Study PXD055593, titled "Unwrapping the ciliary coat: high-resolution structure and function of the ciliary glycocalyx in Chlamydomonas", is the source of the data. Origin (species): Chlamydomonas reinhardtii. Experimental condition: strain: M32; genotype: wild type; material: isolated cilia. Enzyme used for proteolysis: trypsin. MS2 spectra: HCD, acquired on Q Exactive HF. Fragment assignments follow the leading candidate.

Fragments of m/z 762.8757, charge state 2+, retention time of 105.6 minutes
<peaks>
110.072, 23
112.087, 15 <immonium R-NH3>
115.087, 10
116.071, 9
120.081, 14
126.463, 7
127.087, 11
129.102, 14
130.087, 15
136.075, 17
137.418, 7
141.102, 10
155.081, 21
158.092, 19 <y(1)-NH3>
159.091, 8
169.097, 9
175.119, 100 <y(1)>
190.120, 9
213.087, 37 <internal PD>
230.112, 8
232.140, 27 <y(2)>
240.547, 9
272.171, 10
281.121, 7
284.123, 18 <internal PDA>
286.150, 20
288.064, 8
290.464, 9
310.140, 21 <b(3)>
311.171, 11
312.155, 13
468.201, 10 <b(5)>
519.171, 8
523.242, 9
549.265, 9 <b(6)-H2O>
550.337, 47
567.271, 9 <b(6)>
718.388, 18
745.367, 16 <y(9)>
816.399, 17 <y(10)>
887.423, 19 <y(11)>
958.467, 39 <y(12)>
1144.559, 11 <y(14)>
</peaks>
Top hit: PPDASVAAAAAGGGAEGR
Chance of being right: 98%
Theoretical neutral mass: 1523.7328 Da
Error: +2.6 ppm
Backbone bonds with an ion: 9 of 17
Neutral mass: 1523.737 Da
Specificity: one end was not made by the enzyme